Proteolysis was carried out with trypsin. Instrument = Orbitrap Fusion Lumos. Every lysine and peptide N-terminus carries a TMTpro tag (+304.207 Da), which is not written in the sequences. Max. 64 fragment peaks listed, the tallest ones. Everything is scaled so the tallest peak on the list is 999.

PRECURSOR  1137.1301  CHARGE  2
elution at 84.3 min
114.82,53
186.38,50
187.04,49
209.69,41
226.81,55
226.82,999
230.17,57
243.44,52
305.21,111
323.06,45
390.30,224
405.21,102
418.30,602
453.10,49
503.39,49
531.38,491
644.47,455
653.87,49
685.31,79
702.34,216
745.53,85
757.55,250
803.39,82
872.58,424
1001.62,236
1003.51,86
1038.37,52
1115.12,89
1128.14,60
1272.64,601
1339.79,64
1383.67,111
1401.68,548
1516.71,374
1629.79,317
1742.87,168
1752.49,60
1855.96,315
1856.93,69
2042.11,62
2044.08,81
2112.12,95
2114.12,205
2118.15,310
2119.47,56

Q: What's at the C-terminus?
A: R = arginine.

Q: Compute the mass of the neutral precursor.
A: 2272.246 Da [(m/z − 1.00728) × 2].

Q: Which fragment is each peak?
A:
ion	m/z
y3	405.21
y6	702.34
y7	803.39
y9	1003.51
y12	1272.64
y13	1401.68
y14	1516.71
y15	1629.79
y16	1742.87
y17	1855.96
b1	418.30
b2	531.38
b3	644.47
b4	757.55
b5	872.58
b6	1001.62
y6-NH3	685.31
y13-H2O	1383.67
a1	390.30
a2	503.39
cleaved tag	305.21

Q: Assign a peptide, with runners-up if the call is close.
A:
#1 ILILDEPTASLTPAETER	confident

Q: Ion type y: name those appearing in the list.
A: y3, y6, y7, y9, y12, y13, y14, y15, y16 and y17.

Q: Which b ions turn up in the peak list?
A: b1, b2, b3, b4, b5 and b6.